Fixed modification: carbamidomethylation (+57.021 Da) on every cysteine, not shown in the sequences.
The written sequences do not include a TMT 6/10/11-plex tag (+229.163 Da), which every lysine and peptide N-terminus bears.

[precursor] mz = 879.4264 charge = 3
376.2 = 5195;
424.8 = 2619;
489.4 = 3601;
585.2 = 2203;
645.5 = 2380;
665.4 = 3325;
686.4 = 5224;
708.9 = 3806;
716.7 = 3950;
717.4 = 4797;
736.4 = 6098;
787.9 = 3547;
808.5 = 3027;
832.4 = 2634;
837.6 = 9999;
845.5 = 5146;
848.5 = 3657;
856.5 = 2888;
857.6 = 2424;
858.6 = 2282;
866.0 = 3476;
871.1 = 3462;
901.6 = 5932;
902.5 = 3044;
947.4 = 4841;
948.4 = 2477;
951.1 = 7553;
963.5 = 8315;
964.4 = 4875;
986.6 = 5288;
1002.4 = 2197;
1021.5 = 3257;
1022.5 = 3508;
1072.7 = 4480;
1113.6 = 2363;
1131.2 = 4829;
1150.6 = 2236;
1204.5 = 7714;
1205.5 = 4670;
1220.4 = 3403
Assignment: QWQCDQEPCLVDPDM(ox)IK (confidence 0.90)
PTMs: oxidation on M15 | Mass error: +3.3 ppm | Explained intensity: 47% | Backbone bonds with an ion: 8 of 16 | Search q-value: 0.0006 | Protein match: Tubulointerstitial nephritis antigen-like (TINAGL1, Q9GZM7) | Protein positions: 132-148 | Taxon: Homo sapiens | Measured neutral mass: 2635.257 Da
Annotated peaks:
376.2 = 5195 = y1;
424.8 = 2619 = y5(2+);
489.4 = 3601 = y2;
585.2 = 2203 = unassigned;
645.5 = 2380 = unassigned;
665.4 = 3325 = unassigned;
686.4 = 5224 = unassigned;
708.9 = 3806 = unassigned;
716.7 = 3950 = y10(2+);
717.4 = 4797 = unassigned;
736.4 = 6098 = unassigned;
787.9 = 3547 = b10(2+);
808.5 = 3027 = unassigned;
832.4 = 2634 = b4;
837.6 = 9999 = b11(2+);
845.5 = 5146 = y12(2+);
848.5 = 3657 = y5;
856.5 = 2888 = unassigned;
857.6 = 2424 = unassigned;
858.6 = 2282 = unassigned;
866.0 = 3476 = unassigned;
871.1 = 3462 = unassigned;
901.6 = 5932 = unassigned;
902.5 = 3044 = unassigned;
947.4 = 4841 = b5;
948.4 = 2477 = b5 M+1;
951.1 = 7553 = unassigned;
963.5 = 8315 = y6;
964.4 = 4875 = y6 M+1;
986.6 = 5288 = unassigned;
1002.4 = 2197 = unassigned;
1021.5 = 3257 = unassigned;
1022.5 = 3508 = unassigned;
1072.7 = 4480 = unassigned;
1113.6 = 2363 = unassigned;
1131.2 = 4829 = b16(2+);
1150.6 = 2236 = unassigned;
1204.5 = 7714 = b7;
1205.5 = 4670 = b7 M+1;
1220.4 = 3403 = unassigned

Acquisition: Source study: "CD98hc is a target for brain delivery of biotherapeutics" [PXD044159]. Sampled organism(s): Homo sapiens. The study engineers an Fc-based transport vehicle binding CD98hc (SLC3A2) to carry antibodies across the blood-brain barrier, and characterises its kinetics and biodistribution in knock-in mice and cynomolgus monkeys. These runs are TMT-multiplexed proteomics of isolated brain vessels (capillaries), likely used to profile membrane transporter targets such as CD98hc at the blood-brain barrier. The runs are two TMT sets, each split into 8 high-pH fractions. The proteins underwent trypsin digestion. Instrument and fragmentation method: Orbitrap Fusion, CID. Fragment tolerance: 0.5 m/z.